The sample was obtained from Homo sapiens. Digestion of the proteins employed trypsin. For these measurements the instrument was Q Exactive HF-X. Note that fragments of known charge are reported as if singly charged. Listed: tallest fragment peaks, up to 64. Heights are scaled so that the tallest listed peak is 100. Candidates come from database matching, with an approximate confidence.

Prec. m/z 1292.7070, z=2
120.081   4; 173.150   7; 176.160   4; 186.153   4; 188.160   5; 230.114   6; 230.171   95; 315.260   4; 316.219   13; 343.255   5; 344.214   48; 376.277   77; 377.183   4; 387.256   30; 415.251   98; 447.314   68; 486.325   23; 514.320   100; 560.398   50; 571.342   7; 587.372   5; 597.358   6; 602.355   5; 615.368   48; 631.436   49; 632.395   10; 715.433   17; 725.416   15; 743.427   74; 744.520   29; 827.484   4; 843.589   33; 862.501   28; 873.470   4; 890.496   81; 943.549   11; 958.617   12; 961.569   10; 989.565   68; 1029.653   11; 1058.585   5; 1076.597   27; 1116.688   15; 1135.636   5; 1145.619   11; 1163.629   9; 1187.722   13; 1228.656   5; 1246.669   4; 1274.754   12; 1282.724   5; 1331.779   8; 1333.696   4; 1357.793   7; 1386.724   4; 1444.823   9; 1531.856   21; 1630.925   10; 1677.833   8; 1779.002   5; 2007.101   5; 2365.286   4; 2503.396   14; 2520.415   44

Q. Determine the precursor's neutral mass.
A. 2583.399 Da, found by subtracting 1.00728 from the m/z and multiplying the difference by 2.

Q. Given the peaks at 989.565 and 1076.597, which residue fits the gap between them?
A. Observed difference: 87.032. Matching residue: serine (S). Residue mass: 87.032.

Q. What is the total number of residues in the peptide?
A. Peptide length = 21 residues.

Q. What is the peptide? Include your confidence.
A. [TMT6plex]-NAVTQFVSSM[Oxidation]SASADVLALAK[TMT6plex]
P(correct): 99%

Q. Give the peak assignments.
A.
ion	m/z
imm. F	120.081
internal TQ	230.114
cleaved tag	230.171
a1	316.219
b1	344.214
y1	376.277
internal TQF	377.183
a2	387.256
b2	415.251
y2	447.314
a3	486.325
b3	514.320
y3	560.398
a4	587.372
b4-H2O	597.358
b4	615.368
y4	631.436
a5	715.433
b5-H2O	725.416
b5	743.427
y5	744.520
y6	843.589
a6	862.501
b6-NH3	873.470
b6	890.496
y7	958.617
a7	961.569
b7	989.565
y8	1029.653
b8-H2O	1058.585
b8	1076.597
y9	1116.688
a9	1135.636
b9-H2O	1145.619
b9	1163.629
y10	1187.722
b10-CH4SO	1246.669
y11	1274.754
b11-CH4SO	1333.696
y12-CH4SO	1357.793
y13-CH4SO	1444.823
y14-CH4SO	1531.856
y15-CH4SO	1630.925
b15-CH4SO	1677.833
y18-CH4SO	2007.101